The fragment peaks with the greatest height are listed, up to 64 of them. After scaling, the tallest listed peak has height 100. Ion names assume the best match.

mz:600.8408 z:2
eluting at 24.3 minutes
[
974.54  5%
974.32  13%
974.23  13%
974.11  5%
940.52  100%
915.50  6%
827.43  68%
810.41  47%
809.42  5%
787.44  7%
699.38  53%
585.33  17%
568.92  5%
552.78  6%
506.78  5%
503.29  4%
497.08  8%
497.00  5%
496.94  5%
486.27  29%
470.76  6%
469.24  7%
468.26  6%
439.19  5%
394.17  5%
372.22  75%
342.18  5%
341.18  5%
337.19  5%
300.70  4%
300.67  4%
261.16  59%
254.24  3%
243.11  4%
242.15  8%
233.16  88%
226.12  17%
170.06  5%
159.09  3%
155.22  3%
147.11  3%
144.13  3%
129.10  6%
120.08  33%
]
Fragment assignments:
147.11	y1
372.22	y3
486.27	y4
585.33	y5
699.38	y6
827.43	y7
940.52	y8
470.76	y8++
261.16	b2
129.10	y1-H2O
468.26	y4-H2O
469.24	y4-NH3
810.41	y7-NH3
233.16	a2
226.12	int(PQ)
242.15	int(IQ)
243.11	int(QN)
342.18	int(QNV)
120.08	immonium F
Proposed sequence: FLIQNVNPQK (0.99)
Elemental formula: C55H89N15O15
Share of listed intensity explained: 82%
Cleavages seen: 7 of 9
From protein: Uncharacterized protein (SS50377_20022, A0A9P8LYG5)
Position in protein: 795-804
Protein's organism: Spironucleus salmonicida
Order taken from the database: F1-L2, P8-Q9

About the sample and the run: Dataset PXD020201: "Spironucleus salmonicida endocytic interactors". The sample material stems from Spironucleus salmonicida. Experimental condition: extract: native anti-HA co-immunoprecipitation eluate. Cleaved with trypsin. The experiment used Orbitrap Fusion Lumos as its mass spectrometer.